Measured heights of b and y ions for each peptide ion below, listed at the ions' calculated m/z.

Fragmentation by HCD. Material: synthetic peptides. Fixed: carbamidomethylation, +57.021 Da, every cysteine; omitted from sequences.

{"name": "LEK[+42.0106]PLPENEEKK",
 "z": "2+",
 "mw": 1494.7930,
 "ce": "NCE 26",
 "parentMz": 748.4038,
 "MZ": [147.113, 243.134, 275.208, 404.250, 413.239, 510.292, 542.288, 623.376, 627.340, 647.336, 691.862, 873.431, 986.515, 1083.568, 1253.674],
 "relInt": [50, 80, 40, 10, 689, 30, 40, 80, 490, 40, 30, 370, 60, 999, 30],
 "label": ["y(1)", "b(2)", "y(2)", "y(3)", "b(3)", "b(4)", "y(9)++", "b(5)", "y(10)++", "y(5)", "y(11)++", "y(7)", "y(8)", "y(9)", "y(10)"]}

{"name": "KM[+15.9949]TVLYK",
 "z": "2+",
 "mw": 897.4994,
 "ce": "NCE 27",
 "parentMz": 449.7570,
 "MZ": [147.113, 276.138, 310.176, 423.260, 476.254, 522.329, 589.338, 623.376, 752.401, 770.412],
 "relInt": [999, 91, 672, 182, 163, 91, 508, 472, 381, 727],
 "label": ["y(1)", "b(2)", "y(2)", "y(3)", "b(4)", "y(4)", "b(5)", "y(5)", "b(6)", "y(6)"]}

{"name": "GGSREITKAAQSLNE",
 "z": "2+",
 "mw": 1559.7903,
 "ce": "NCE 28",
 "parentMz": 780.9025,
 "MZ": [262.103, 462.219, 550.296, 590.278, 593.812, 600.310, 650.354, 661.315, 701.358, 707.376, 732.352, 829.453, 860.447, 900.490, 971.527, 1099.585],
 "relInt": [333, 222, 222, 222, 222, 444, 666, 111, 333, 999, 111, 555, 111, 333, 333, 333],
 "label": ["y(2)", "y(4)", "b(11)++", "y(5)", "b(12)++", "b(6)", "b(13)++", "y(6)", "b(7)", "b(14)++", "y(7)", "b(8)", "y(8)", "b(9)", "b(10)", "b(11)"]}

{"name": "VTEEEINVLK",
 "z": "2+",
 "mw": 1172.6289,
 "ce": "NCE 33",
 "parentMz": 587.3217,
 "MZ": [147.113, 201.123, 260.197, 330.166, 359.265, 459.209, 473.308, 537.787, 586.392, 588.251, 715.435, 815.378, 844.477, 914.447, 973.520, 1074.568],
 "relInt": [280, 669, 290, 30, 140, 60, 450, 70, 340, 40, 400, 100, 799, 10, 999, 509],
 "label": ["y(1)", "b(2)", "y(2)", "b(3)", "y(3)", "b(4)", "y(4)", "y(9)++", "y(5)", "b(5)", "y(6)", "b(7)", "y(7)", "b(8)", "y(8)", "y(9)"]}

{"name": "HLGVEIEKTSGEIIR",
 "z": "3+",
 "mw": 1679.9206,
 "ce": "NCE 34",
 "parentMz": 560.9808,
 "MZ": [175.119, 251.150, 288.203, 308.172, 325.187, 401.287, 407.240, 452.267, 504.280, 516.788, 530.330, 536.283, 547.796, 573.330, 587.351, 637.851, 640.828, 649.367, 674.383, 697.370, 715.896, 772.438, 775.431, 778.409, 903.526, 906.504, 1032.568, 1145.652, 1274.695],
 "relInt": [370, 649, 150, 60, 50, 90, 160, 90, 50, 20, 60, 420, 20, 70, 300, 70, 20, 220, 679, 80, 300, 170, 999, 260, 290, 50, 230, 70, 30],
 "label": ["y(1)", "b(2)", "y(2)", "b(3)", "b(6)++", "y(3)", "b(4)", "y(8)++", "b(9)++", "y(9)++", "y(4)", "b(5)", "b(10)++", "y(10)++", "y(5)", "y(11)++", "b(12)++", "b(6)", "y(6)", "b(13)++", "y(13)++", "y(14)++", "y(7)", "b(7)", "y(8)", "b(8)", "y(9)", "y(10)", "y(11)"]}

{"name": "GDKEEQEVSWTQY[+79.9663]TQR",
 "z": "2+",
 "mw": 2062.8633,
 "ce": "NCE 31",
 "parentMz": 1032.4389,
 "MZ": [175.119, 301.151, 404.225, 430.193, 559.236, 647.255, 687.294, 775.313, 816.337, 876.361, 915.405, 946.415, 1002.437, 1062.440, 1149.472, 1248.541, 1377.583],
 "relInt": [100, 30, 130, 250, 170, 120, 140, 90, 110, 430, 190, 150, 40, 340, 999, 390, 160],
 "label": ["y(1)", "b(3)", "y(3)", "b(4)", "b(5)", "y(4)", "b(6)", "y(5)", "b(7)", "y(6)", "b(8)", "y(14)++", "b(9)", "y(7)", "y(8)", "y(9)", "y(10)"]}

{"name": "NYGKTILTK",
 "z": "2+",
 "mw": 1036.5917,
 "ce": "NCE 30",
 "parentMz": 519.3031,
 "MZ": [147.113, 248.160, 352.239, 361.245, 380.750, 462.282, 463.230, 474.329, 564.278, 575.376, 677.362, 703.471, 790.446, 891.493, 923.556],
 "relInt": [629, 889, 40, 539, 190, 999, 500, 180, 130, 809, 220, 30, 350, 180, 160],
 "label": ["y(1)", "y(2)", "y(6)++", "y(3)", "y(7)++", "y(8)++", "b(4)", "y(4)", "b(5)", "y(5)", "b(6)", "y(6)", "b(7)", "b(8)", "y(8)"]}

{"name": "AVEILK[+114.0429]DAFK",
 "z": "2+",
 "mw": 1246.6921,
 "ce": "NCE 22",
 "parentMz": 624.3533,
 "MZ": [147.113, 171.113, 294.181, 300.155, 365.218, 413.239, 418.237, 474.779, 480.245, 526.324, 539.301, 588.835, 722.383, 768.461, 835.467, 883.488, 948.551, 954.525, 1077.594, 1101.594],
 "relInt": [210, 659, 220, 769, 120, 509, 40, 110, 300, 260, 999, 150, 629, 110, 689, 50, 450, 90, 490, 120],
 "label": ["y(1)", "b(2)", "y(2)", "b(3)", "y(3)", "b(4)", "y(6)++", "y(7)++", "y(4)", "b(5)", "y(8)++", "y(9)++", "y(5)", "b(6)", "y(6)", "b(7)", "y(7)", "b(8)", "y(8)", "b(9)"]}

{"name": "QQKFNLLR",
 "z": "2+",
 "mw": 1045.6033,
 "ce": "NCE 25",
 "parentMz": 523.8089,
 "MZ": [175.119, 257.124, 288.203, 395.750, 401.287, 459.780, 662.398, 790.493, 872.499, 918.552],
 "relInt": [360, 240, 220, 280, 110, 90, 939, 999, 40, 50],
 "label": ["y(1)", "b(2)", "y(2)", "y(6)++", "y(3)", "y(7)++", "y(5)", "y(6)", "b(7)", "y(7)"]}

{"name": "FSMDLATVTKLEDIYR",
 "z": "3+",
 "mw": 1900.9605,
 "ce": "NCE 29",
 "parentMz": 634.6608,
 "MZ": [175.119, 235.108, 338.182, 451.266, 468.761, 481.175, 519.285, 566.293, 568.819, 619.343, 654.862, 695.336, 711.404, 768.917, 782.900, 808.420, 834.437, 877.953, 1037.563, 1136.631, 1237.679, 1308.716],
 "relInt": [80, 390, 40, 160, 30, 60, 80, 90, 90, 260, 410, 140, 340, 509, 60, 250, 999, 879, 260, 140, 120, 70],
 "label": ["y(1)", "b(2)", "y(2)", "y(3)", "y(7)++", "b(4)", "y(8)++", "y(4)", "y(9)++", "y(10)++", "y(11)++", "y(5)", "y(12)++", "y(13)++", "b(14)++", "y(6)", "y(14)++", "y(15)++", "y(8)", "y(9)", "y(10)", "y(11)"]}

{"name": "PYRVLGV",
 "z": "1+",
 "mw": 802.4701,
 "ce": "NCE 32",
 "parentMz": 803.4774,
 "MZ": [261.123, 417.224, 516.293, 543.361, 629.377, 686.398, 706.425],
 "relInt": [164, 999, 298, 194, 239, 224, 164],
 "label": ["b(2)", "b(3)", "b(4)", "y(5)", "b(5)", "b(6)", "y(6)"]}

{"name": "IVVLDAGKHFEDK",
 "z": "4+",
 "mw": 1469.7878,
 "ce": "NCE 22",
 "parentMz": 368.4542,
 "MZ": [147.113, 213.160, 262.140, 269.629, 311.159, 312.228, 338.158, 387.196, 391.182, 420.219, 430.717, 453.242, 466.235, 523.749, 538.251, 580.291, 629.825, 675.310, 860.426, 931.463],
 "relInt": [40, 210, 70, 10, 110, 40, 20, 50, 10, 340, 80, 130, 220, 709, 40, 999, 170, 70, 20, 10],
 "label": ["y(1)", "b(2)", "y(2)", "y(4)++", "y(8)+++", "b(3)", "y(5)++", "y(10)+++", "y(3)", "y(11)+++", "y(7)++", "y(12)+++", "y(8)++", "y(9)++", "y(4)", "y(10)++", "y(11)++", "y(5)", "y(7)", "y(8)"]}